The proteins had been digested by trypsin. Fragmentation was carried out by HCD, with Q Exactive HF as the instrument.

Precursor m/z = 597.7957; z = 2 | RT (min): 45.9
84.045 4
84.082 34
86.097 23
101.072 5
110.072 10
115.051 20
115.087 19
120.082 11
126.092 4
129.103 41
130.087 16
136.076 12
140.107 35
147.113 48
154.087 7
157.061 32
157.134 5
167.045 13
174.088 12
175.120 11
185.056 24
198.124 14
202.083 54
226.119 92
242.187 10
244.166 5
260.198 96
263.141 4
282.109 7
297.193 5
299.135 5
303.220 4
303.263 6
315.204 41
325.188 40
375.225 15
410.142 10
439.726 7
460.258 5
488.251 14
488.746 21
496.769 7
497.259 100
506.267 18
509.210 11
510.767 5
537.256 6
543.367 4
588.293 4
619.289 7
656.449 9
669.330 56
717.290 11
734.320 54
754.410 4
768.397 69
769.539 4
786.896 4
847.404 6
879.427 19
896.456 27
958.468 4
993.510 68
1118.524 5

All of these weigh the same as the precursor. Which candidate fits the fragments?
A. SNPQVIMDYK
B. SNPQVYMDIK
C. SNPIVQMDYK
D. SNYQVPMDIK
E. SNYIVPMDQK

Final answer: B, SNPQVYMDIK.

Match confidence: 0.99
Explained peaks:
84.05	immonium Q-NH3
84.08	immonium K-NH3
86.10	immonium L/I
101.07	immonium Q
129.10	y1-H2O
130.09	y1-NH3
136.08	immonium Y
147.11	y1
174.09	a2
185.06	b2-NH3
198.12	int PQ-CO
202.08	b2
226.12	int PQ
242.19	y2-H2O
260.20	y2
263.14	int VY
282.11	b3-NH3
299.14	b3
325.19	int PQV
375.23	y3
410.14	int YMD
439.73	y7-H2O^2+
488.25	y4-H2O
488.75	y8-NH3^2+
497.26	y8^2+
506.27	y4
509.21	int VYMD
619.29	int PQVYM
669.33	y5
734.32	int PQVYMD
768.40	y6
879.43	y7-NH3
896.46	y7
993.51	y8